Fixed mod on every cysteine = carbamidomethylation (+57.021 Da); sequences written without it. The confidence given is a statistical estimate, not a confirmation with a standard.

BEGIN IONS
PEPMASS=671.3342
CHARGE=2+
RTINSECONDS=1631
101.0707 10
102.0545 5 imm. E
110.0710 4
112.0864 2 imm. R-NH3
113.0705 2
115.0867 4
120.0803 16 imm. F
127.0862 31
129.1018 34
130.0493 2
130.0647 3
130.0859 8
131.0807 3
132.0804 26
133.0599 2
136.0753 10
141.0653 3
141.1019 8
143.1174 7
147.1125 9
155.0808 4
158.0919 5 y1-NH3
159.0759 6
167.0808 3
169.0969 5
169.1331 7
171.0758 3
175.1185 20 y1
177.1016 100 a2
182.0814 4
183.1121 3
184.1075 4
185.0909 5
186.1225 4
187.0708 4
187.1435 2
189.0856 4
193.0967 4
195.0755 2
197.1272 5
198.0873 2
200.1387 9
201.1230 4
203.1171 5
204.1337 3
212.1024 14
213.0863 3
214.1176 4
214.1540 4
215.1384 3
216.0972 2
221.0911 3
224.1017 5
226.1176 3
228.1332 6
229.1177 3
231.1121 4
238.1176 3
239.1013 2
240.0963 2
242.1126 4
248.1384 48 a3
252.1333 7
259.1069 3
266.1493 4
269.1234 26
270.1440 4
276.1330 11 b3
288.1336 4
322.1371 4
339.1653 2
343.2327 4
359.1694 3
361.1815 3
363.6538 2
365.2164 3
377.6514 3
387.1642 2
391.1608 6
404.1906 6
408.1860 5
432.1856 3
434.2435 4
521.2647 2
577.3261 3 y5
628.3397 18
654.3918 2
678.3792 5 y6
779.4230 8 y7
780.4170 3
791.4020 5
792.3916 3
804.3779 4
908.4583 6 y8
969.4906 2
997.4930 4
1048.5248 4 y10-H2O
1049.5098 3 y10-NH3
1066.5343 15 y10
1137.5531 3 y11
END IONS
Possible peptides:
- FGAGTETTSTTLR	90%
Modifications: none
Elemental formula: C56H92N16O22
Precursor error: -2.5 ppm
Backbone bonds with an ion: 7 of 12
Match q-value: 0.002
Neutral mass: 1340.654 Da
Order not fixed by the main ion series: F1-G2, G4-T5, S9-L12

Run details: Digested with trypsin. These are HCD spectra.